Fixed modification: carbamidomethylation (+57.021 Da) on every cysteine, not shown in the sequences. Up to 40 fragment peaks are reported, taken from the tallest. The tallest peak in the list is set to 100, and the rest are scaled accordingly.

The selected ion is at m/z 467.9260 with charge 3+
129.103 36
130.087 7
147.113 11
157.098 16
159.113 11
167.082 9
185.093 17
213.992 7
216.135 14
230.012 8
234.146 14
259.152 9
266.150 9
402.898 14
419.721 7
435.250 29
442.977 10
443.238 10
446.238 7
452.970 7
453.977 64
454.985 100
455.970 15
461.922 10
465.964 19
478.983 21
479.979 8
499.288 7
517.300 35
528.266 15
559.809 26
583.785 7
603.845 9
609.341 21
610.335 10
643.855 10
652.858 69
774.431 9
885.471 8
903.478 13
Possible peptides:
#1 PSVSKEEKPSVSK [very strong, 99%]
Elemental formula: C60H104N16O22
Calculated monoisotopic mass: 1400.7511 Da
Explained intensity: 49%
Bond coverage: 8 of 12
Species: Homo sapiens
Measured neutral mass: 1400.756 Da
Stretches of unproven order: S4-K5, E7-K8, P9-V11
Marked peaks:
* 129.103 = y1-H2O
* 130.087 = y1-NH3
* 147.113 = y1
* 157.098 = a2
* 167.082 = b2-H2O
* 185.093 = b2
* 216.135 = y2-H2O
* 234.146 = y2
* 259.152 = y5^2
* 266.150 = b3-H2O
* 443.238 = b8^2
* 461.922 = parent-H2O^3
* 499.288 = b5
* 517.300 = y5
* 559.809 = y10^2
* 609.341 = y11^2
* 643.855 = y12-H2O^2
* 652.858 = y12^2
* 774.431 = y7
* 885.471 = b8
* 903.478 = y8

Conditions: The sample originates from Homo sapiens. The protein sample was treated with trypsin for digestion. Frag. method: HCD.